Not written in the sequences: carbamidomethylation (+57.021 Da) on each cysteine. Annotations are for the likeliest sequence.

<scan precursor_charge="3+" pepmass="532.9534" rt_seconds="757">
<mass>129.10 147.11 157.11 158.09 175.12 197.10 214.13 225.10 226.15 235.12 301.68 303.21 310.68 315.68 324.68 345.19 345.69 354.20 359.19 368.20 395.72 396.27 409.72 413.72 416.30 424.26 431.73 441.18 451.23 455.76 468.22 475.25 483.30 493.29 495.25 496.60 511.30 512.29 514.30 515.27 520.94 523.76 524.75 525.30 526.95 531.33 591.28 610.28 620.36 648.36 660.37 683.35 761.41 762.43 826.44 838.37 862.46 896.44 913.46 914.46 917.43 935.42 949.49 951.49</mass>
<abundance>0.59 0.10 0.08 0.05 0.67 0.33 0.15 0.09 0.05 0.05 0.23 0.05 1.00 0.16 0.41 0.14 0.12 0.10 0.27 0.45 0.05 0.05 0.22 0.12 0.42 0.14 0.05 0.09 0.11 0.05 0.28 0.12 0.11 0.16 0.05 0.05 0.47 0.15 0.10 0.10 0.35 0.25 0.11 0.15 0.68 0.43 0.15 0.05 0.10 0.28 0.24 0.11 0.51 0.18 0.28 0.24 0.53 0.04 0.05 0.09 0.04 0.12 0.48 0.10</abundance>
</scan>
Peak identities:
* 175.12 = y1
* 303.21 = y2
* 416.30 = y3
* 531.33 = y4
* 660.37 = y5
* 761.41 = y6
* 862.46 = y7
* 431.73 = y7++
* 949.49 = y8
* 475.25 = y8++
* 214.13 = b2
* 424.26 = b4
* 511.30 = b5
* 648.36 = b6
* 324.68 = b6++
* 368.20 = b7++
* 591.28 = b11++
* 157.11 = y1-H2O
* 158.09 = y1-NH3
* 514.30 = y4-NH3
* 683.35 = y12-H2O++
* 197.10 = b2-NH3
* 493.29 = b5-H2O
* 315.68 = b6-H2O++
* 359.19 = b7-H2O++
* 409.72 = b8-H2O++
* 396.27 = a4
* 620.36 = a6
* 526.95 = p-H2O+++
* 225.10 = internal-SH
Shortlist:
  GRPISHSTTEDLKR (high)
Modifications: none
Elemental formula: C66H113N23O23
Matched intensity: 59%
Cleavages seen: 11 of 13
Measured neutral mass: 1595.838 Da
Stretches of unproven order: G1-R2, P3-I4

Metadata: The sample material stems from Homo sapiens. The sample: strain: LoVo. Enzyme used for proteolysis: trypsin. For these spectra the fragmentation method was HCD.